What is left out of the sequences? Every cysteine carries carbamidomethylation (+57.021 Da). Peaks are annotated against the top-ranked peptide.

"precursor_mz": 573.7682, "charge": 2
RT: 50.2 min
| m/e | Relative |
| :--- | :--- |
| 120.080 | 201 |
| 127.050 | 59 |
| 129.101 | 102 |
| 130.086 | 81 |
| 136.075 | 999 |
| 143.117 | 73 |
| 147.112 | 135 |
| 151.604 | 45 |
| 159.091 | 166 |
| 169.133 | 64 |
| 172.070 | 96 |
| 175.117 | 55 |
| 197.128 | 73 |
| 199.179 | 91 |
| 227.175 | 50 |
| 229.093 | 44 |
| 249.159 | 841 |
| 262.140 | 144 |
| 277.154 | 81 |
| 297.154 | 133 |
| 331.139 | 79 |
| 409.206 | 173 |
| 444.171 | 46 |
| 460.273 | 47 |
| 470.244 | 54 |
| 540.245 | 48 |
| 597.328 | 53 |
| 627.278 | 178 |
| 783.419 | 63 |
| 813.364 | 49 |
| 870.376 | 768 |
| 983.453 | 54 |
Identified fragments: 147.112 -> y1 +K | 262.140 -> y2 +D | 409.206 -> y3 +F | 540.245 -> y4 +M | 627.278 -> y5 +S | 813.364 -> y6 +W | 870.376 -> y7 +G | 983.453 -> y8 +I | 277.154 -> b2 +YI | 129.101 -> y1-H2O | 130.086 -> y1-NH3 | 249.159 -> a2 | 331.139 -> int(GWS) | 120.080 -> immonium F | 136.075 -> immonium Y | 159.091 -> immonium W
Likeliest peptide: YIGWSMFDK, probability 99%
Modifications: none
Monoisotopic mass: 1145.5216 Da
Cleavages seen: 8 of 8
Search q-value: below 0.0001
Organism: Caenorhabditis elegans
Measured neutral mass: 1145.522 Da

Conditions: The biological source of the sample is Caenorhabditis elegans. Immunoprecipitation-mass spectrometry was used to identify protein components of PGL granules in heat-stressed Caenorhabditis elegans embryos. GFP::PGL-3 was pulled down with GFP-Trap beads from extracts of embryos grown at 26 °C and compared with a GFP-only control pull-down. Experimental condition: material: embryos; treatment: heat stress (26 °C); extract: GFP-Trap immunoprecipitation. Protein digestion was performed with trypsin. Spectra from Orbitrap Exploris 480, fragmentation method HCD.